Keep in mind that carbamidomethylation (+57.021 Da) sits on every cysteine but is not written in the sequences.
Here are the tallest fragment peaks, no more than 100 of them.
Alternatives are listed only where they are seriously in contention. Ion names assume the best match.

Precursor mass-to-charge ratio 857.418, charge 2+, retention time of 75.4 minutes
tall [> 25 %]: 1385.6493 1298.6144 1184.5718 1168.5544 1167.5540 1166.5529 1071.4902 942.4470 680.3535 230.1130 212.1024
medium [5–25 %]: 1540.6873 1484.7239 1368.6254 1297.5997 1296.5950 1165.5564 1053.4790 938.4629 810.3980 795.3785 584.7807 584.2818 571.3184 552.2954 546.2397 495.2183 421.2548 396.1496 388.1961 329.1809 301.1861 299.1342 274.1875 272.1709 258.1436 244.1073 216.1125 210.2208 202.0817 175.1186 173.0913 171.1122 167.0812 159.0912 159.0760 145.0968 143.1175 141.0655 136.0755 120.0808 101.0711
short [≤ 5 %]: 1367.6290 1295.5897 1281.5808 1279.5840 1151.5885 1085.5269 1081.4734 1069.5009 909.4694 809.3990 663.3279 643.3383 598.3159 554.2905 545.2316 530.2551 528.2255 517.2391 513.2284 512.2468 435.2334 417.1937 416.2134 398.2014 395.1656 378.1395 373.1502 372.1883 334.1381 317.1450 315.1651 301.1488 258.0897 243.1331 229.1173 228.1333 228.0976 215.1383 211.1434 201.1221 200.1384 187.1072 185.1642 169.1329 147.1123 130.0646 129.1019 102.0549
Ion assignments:
175.1186	y1
274.1875	y2
421.2548	y3
552.2954	y4
680.3535	y5
795.3785	y6
942.4470	y7
1071.4902	y8
1184.5718	y9
1298.6144	y10
1385.6493	y11
1484.7239	y12
159.0760	b2
230.1130	b3
329.1809	b4
416.2134	b5
530.2551	b6
643.3383	b7
663.3279	y5-NH3
1053.4790	y8-H2O
1166.5529	y9-H2O
1167.5540	y9-NH3
584.2818	y9-NH3++
1281.5808	y10-NH3
1367.6290	y11-H2O
1368.6254	y11-NH3
141.0655	b2-H2O
212.1024	b3-H2O
398.2014	b5-H2O
512.2468	b6-H2O
513.2284	b6-NH3
301.1861	a4
143.1175	AV-CO internal
171.1122	AV internal
187.1072	VS internal
200.1384	NI-CO internal
202.0817	SN internal
215.1383	IE-CO internal
228.1333	NI internal
243.1331	IE internal
258.1436	SAV internal
301.1488	VSN internal
315.1651	SNI internal
372.1883	AVSN internal
101.0711	imm(Q)
102.0549	imm(E)
120.0808	imm(F)
584.7807	y9-NH3++ isotope
1168.5544	y9-NH3 isotope
Best candidate: ASAVSNIEFDQMFVR
Confidence in the match: very high, 99%
Not ruled out: none close
Chemical formula: C75H116N20O24S; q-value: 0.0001; Protein: Uncharacterized protein LOC116296163 isoform X1 (LOC116296163, A0A6P8I4Z4); Neutral mass: 1712.821 Da; Order not fixed by the main ion series: A1-S2

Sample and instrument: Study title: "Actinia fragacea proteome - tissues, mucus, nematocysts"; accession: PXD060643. The biological source of the sample is Actinia fragacea. Experimental condition: material: nematocysts; extract: SDT buffer protein extract, trypsin digest. Protease for the digest: trypsin. Analysis was carried out on Q Exactive HF.